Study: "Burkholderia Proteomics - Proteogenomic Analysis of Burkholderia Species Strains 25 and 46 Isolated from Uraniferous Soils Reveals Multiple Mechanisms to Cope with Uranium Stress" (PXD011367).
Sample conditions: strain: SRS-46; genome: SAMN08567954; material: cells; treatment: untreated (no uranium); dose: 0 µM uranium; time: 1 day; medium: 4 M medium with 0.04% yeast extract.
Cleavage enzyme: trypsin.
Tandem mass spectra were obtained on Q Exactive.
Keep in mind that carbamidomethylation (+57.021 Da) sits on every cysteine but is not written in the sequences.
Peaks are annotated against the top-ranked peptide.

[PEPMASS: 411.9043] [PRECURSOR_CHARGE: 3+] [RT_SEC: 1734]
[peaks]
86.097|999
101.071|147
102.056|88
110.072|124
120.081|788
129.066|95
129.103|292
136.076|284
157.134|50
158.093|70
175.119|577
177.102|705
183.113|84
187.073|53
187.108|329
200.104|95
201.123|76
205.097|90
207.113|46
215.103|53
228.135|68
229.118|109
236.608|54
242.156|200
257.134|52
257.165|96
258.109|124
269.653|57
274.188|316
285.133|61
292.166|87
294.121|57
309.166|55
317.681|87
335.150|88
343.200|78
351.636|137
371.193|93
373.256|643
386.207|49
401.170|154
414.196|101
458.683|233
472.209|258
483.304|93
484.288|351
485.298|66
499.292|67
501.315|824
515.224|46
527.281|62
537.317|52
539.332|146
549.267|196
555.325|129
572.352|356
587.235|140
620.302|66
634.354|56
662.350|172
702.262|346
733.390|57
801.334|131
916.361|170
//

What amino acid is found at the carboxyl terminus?
That is arginine (R).

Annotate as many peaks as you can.
86.097,L/I immonium
501.315,y4
373.256,y3
175.119,y1
572.352,y5
484.288,y4-NH3
274.188,y2
136.076,Y immonium
549.267,b5
662.350,b6
101.071,Q immonium
555.325,y5-NH3
258.109,internal AGE
200.104,internal AQ
129.066,internal AG
371.193,internal AGEL
483.304,y4-H2O
102.056,E immonium
292.166,b2
158.093,y1-NH3
228.135,internal QV
733.390,b7
634.354,a6
187.073,internal GE
386.207,internal KAGE

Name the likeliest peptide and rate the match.
1. YKAGELAQVVR (confidence 99%)

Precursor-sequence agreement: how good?
The calculated m/z equals 411.9032; accordingly, the error equals +2.7 ppm.

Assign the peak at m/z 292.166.
The ion observed at m/z 292.166 is b2. It represents the first 2 residues (YK), charge 1+.